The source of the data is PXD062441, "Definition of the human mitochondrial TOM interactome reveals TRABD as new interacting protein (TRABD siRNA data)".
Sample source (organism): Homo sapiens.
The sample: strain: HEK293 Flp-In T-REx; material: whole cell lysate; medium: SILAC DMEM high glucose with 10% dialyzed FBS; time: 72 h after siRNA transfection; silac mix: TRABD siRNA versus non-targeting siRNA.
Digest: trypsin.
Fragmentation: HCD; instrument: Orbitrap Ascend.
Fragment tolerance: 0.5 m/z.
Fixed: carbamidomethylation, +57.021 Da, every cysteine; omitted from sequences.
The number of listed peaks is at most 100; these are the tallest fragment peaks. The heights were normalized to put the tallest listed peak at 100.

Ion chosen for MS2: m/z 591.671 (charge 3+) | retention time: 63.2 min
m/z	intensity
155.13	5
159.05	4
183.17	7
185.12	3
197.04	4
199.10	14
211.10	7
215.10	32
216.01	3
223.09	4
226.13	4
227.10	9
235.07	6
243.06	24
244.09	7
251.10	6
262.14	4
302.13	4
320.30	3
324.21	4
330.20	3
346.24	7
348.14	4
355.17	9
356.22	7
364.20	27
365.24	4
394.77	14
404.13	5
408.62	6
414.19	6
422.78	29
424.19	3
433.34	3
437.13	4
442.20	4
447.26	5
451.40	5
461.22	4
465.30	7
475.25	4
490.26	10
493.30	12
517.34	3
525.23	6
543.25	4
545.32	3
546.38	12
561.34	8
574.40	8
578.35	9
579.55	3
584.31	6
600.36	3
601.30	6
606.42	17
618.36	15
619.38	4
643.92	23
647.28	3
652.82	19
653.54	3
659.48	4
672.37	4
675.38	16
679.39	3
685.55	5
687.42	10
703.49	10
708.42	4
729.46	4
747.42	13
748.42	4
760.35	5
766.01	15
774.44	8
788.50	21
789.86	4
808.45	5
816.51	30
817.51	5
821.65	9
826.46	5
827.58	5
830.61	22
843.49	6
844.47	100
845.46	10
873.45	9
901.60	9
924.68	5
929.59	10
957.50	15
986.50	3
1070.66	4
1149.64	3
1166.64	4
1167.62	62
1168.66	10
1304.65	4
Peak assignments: [(155.13, "y1"), (302.13, "y2"), (490.26, "y4"), (618.36, "y5"), (747.42, "y6"), (844.47, "y7"), (422.78, "y7(2+)"), (957.50, "y8"), (1070.66, "y9"), (1167.62, "y10"), (584.31, "y10(2+)"), (1304.65, "y11"), (652.82, "y11(2+)"), (766.01, "y13(2+)"), (830.61, "y14(2+)"), (243.06, "b2"), (606.42, "b5"), (703.49, "b6"), (816.51, "b7"), (929.59, "b8"), (465.30, "b8(2+)"), (600.36, "y5-H2O"), (601.30, "y5-NH3"), (826.46, "y7-H2O"), (643.92, "y11-H2O(2+)"), (821.65, "y14-H2O(2+)"), (215.10, "a2"), (578.35, "b10(2+) or a5"), (619.38, "y5 M+1"), (748.42, "y6 M+1"), (817.51, "b7 M+1"), (845.46, "y7 M+1"), (1168.66, "y10 M+1")]
Possible identities:
1) LELLHPIIPEQSTFK(+8) - 99%
Modifications: a heavy SILAC label on K15
Explained intensity: 56%
Backbone bonds with an ion: 12 of 14
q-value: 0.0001
From protein: Protein SGT1 homolog (SUGT1, Q9Y2Z0)
Species: Homo sapiens
Measured neutral mass: 1771.991 Da
Residues whose order the peaks leave open: S12-T13